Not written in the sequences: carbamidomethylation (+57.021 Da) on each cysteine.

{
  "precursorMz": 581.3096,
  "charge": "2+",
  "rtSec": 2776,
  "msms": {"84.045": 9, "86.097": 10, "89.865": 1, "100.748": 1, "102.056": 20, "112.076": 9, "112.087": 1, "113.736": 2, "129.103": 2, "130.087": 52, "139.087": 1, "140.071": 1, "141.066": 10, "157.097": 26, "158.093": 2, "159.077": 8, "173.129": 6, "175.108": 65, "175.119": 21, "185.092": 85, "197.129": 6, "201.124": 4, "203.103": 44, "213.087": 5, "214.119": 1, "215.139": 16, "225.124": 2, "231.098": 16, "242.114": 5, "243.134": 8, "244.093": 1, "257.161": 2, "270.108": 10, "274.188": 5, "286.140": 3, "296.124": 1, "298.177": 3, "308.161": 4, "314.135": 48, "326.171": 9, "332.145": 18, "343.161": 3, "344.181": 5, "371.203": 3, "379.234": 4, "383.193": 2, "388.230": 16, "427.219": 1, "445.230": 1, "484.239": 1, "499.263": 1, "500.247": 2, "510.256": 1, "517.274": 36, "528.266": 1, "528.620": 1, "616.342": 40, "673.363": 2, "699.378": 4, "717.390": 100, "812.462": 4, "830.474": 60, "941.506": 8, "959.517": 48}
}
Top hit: TTELTVENVR, probability 0.99
Molecular formula: C48H84N14O19; Monoisotopic mass: 1160.6037 Da; Precursor error: +0.8 ppm; Backbone bonds with an ion: 8 of 9; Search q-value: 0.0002; Neutral mass: 1160.605 Da
Peaks accounted for: 84.045 = imm(E-H2O); 86.097 = imm(L/I); 102.056 = imm(E); 112.087 = imm(R-NH3); 158.093 = y1-NH3; 173.129 = int. TV-CO; 175.108 = a2; 175.119 = y1; 185.092 = b2-H2O; 197.129 = int. LT-H2O; 201.124 = int. TV; 203.103 = b2; 213.087 = int. TE-H2O; 214.119 = int. NV; 215.139 = int. LT; 225.124 = int. EL-H2O; 231.098 = int. TE; 243.134 = int. EL; 244.093 = int. EN; 257.161 = y2-NH3; 274.188 = y2; 314.135 = b3-H2O; 326.171 = int. TEL-H2O; 332.145 = b3; 343.161 = int. VEN; 344.181 = int. TEL; 371.203 = y3-NH3; 388.230 = y3; 427.219 = b4-H2O; 445.230 = b4; 499.263 = y4-H2O; 500.247 = y4-NH3; 517.274 = y4; 528.266 = b5-H2O; 616.342 = y5; 699.378 = y6-H2O; 717.390 = y6; 812.462 = y7-H2O; 830.474 = y7; 941.506 = y8-H2O; 959.517 = y8

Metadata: enzyme=trypsin. Note that the instrument was Q Exactive.